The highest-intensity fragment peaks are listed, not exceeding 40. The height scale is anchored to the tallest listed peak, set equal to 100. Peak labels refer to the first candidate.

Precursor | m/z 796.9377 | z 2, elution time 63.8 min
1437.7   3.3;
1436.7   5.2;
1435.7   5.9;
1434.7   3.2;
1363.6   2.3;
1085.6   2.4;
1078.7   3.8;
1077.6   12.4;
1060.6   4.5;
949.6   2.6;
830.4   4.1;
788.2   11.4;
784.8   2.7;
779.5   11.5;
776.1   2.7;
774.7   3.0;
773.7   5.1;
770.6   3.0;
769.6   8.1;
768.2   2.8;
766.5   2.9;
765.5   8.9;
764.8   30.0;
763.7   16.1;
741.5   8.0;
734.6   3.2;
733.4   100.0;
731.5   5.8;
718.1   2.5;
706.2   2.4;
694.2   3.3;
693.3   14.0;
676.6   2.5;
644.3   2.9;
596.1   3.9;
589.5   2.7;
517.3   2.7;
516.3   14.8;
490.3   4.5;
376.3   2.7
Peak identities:
376.3 y1
490.3 y2
516.3 b3
517.3 b3 iso1
589.5 y3
644.3 b4
676.6 y4
731.5 b5
788.2 parent-H2O(2+)
830.4 b6
949.6 y7
1060.6 y8-NH3
1077.6 y8
1078.7 y8 iso1
1085.6 b9-H2O
Likeliest peptide: (tmt)-GNDQSVSSVNK(tmt)
Probability: 99%
Theoretical neutral mass: 1591.8571 Da; Mass error: +2.3 ppm; Bond coverage: 8 of 10; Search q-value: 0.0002; Source protein: Zinc finger MYM-type protein 1 (ZMYM1, Q5SVZ6); Position in protein: 573-583; Residues the ladder does not order: G1-D3

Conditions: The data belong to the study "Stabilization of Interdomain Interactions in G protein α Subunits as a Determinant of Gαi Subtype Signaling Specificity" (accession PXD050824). Organism(s): Homo sapiens. The digest was prepared with trypsin. Instrument used: Orbitrap Fusion. Fragmentation used: CID. Expect fragment mass errors of up to 0.5 m/z.